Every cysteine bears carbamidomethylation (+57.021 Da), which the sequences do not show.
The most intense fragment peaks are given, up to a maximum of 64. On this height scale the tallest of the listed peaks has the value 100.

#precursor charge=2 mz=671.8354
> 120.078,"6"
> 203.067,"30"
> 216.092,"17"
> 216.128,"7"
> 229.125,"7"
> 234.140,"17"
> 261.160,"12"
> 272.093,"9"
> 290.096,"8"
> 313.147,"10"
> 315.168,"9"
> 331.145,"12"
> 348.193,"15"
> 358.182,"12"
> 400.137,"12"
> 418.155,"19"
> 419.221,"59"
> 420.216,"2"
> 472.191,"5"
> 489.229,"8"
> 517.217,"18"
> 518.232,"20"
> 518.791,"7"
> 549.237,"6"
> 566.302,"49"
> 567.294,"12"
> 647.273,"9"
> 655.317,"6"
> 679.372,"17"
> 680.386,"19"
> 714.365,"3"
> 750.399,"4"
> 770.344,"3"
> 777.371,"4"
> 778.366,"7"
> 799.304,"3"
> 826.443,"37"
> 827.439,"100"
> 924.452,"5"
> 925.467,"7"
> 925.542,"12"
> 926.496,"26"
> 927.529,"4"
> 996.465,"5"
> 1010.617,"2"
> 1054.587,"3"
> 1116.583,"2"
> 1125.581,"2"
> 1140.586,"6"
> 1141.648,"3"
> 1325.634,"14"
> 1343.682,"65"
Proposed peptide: SDSQVFLFANSK
Confidence: 99%
Calculated mass: 1341.6565 Da; Bond coverage: 9 of 11; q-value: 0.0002; Observed mass: 1341.656 Da
Matched peaks: 120.078 [imm F], 203.067 [b(2)], 234.140 [y(2)], 272.093 [b(3)-H2O], 290.096 [b(3)], 348.193 [y(3)], 400.137 [b(4)-H2O], 418.155 [b(4)], 419.221 [y(4)], 489.229 [a(5)], 517.217 [b(5)], 566.302 [y(5)], 647.273 [b(6)-NH3], 679.372 [y(6)], 777.371 [b(7)], 826.443 [y(7)], 924.452 [b(8)], 1140.586 [y(10)]

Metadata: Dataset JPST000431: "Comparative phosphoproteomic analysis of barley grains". The sample: organism: Hordeum vulgare; material: seed embryo; extract: phosphopeptide enrichment (HAMMOC). Digestion of the proteins employed trypsin. The instrument used was TripleTOF 5600.